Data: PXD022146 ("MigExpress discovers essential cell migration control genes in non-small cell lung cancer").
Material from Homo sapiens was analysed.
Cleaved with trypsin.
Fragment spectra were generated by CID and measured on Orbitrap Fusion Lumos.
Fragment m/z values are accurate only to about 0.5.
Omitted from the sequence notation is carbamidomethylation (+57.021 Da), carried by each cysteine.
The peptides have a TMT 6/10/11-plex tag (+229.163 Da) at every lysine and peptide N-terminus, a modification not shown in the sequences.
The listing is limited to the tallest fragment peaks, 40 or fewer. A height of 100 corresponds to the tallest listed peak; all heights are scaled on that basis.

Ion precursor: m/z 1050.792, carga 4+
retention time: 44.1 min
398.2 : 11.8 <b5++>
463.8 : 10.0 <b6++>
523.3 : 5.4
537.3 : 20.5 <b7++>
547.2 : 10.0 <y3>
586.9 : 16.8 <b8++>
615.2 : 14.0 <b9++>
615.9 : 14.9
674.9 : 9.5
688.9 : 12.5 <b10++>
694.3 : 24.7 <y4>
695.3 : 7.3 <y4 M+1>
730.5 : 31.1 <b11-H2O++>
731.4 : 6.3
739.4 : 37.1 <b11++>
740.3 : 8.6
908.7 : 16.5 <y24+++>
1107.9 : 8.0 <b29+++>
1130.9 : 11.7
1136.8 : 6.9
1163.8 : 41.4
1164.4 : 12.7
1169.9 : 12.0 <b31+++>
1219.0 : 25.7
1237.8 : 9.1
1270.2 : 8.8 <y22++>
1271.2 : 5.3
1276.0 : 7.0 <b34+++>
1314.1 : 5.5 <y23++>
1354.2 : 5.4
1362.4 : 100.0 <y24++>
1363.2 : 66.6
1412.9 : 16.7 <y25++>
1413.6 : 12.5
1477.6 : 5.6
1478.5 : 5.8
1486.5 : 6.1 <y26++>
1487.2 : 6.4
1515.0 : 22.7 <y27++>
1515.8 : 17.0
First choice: TPTHEMFVGFTPSPVAQPHPSAGLNVDFESVFGNK
ID confidence: 90%
Mods: only the fixed ones
Molecular formula: C186[13C]8H289N45[15N]2O55S
Calculated mass: 4199.1192 Da
Intensity explained: 59%
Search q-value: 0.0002
Protein: Phosphatidylinositol-binding clathrin assembly protein (PICALM, Q13492)
Neutral mass: 4199.139 Da
Order taken from the database: T1-E5, P14-E29, S30-V31, G33-N34